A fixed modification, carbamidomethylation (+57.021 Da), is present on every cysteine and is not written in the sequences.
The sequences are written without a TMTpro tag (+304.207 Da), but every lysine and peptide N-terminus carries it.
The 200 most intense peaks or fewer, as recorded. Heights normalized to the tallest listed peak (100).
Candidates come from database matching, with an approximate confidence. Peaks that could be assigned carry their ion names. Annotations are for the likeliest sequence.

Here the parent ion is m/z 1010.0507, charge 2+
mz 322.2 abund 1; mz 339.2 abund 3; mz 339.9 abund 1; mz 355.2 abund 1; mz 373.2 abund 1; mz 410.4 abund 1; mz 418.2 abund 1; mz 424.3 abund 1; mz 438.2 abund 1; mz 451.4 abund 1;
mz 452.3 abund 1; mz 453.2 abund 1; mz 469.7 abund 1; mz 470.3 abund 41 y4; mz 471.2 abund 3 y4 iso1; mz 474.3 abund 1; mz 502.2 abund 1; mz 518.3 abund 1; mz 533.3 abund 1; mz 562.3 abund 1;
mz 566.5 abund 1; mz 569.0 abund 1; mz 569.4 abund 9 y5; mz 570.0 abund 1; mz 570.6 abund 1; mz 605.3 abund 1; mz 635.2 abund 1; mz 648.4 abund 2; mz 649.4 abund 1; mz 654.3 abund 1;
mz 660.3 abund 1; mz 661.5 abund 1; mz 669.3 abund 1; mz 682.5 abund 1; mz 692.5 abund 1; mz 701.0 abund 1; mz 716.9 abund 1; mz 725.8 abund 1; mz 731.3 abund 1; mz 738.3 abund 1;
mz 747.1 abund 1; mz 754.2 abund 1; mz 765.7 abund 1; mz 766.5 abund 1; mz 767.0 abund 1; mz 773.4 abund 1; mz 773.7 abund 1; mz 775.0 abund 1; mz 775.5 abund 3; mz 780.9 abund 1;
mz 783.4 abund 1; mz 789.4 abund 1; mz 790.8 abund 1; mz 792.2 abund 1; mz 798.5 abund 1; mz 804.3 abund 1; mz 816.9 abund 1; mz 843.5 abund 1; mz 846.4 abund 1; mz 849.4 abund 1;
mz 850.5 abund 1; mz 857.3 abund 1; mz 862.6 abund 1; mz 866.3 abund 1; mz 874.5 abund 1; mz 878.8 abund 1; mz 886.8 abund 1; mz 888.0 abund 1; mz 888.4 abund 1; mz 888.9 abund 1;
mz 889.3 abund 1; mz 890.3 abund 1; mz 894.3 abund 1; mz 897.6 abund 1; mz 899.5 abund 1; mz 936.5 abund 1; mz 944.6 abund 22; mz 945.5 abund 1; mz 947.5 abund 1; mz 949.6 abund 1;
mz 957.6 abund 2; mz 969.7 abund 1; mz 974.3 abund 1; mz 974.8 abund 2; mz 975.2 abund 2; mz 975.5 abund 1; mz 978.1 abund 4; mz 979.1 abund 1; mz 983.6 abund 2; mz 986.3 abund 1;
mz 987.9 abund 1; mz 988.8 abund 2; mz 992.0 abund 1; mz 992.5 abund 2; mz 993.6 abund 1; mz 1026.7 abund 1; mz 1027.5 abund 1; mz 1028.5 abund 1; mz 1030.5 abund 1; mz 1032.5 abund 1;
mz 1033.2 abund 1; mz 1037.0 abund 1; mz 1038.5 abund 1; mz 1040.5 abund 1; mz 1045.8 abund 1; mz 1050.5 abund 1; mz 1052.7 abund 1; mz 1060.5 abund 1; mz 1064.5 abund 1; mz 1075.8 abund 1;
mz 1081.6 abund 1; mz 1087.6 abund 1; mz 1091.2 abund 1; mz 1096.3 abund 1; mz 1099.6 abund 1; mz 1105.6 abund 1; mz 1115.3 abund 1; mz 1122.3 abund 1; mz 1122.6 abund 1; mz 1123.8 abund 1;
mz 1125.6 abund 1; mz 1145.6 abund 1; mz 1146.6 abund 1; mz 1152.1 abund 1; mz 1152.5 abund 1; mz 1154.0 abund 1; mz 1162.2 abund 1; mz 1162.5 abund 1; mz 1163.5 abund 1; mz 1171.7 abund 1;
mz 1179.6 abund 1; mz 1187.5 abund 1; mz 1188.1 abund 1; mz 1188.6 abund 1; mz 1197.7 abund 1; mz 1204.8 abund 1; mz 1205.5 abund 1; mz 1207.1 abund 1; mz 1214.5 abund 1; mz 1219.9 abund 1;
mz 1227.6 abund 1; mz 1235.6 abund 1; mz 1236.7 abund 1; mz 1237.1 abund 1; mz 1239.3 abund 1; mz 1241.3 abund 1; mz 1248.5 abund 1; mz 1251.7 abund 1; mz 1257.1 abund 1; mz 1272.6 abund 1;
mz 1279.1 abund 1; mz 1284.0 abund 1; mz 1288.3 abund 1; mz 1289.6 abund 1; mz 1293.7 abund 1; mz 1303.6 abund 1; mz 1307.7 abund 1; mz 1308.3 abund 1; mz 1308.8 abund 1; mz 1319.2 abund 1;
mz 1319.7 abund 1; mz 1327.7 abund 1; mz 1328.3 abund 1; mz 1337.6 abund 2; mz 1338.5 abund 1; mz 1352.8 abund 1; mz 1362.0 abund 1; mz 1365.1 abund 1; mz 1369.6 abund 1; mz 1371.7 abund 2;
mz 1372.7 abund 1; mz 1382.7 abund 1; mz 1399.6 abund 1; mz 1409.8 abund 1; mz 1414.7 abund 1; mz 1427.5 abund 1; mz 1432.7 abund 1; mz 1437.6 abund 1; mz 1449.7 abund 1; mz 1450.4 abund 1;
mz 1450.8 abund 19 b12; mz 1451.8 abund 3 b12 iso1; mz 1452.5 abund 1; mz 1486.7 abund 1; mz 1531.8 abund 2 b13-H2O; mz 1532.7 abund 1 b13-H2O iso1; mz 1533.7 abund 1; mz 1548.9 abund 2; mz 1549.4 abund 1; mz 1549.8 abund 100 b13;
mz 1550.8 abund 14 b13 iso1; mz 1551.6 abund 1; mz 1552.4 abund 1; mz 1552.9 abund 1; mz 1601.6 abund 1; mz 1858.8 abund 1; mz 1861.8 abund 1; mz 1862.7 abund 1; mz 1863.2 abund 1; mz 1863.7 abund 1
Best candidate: GSGVSSDVENTIVPQLL (90%)
Mods: only the fixed ones; Elemental formula: C81[13C]7H148N20[15N]2O31; Calculated monoisotopic mass: 2018.0856 Da; Error: +0.6 ppm; Explained intensity: 61%; Bond coverage: 2 of 16; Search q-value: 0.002; From protein: AAA ATPase forming ring-shaped complexes (arc, A0A291Q4L0); Protein positions: 359-375

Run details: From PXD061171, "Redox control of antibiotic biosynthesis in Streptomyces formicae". Organism: Streptomyces formicae. Proteins were proteolysed with trypsin. Instrument and fragmentation method: Orbitrap Eclipse, CID. The fragment scans are low resolution (about ±0.5 m/z).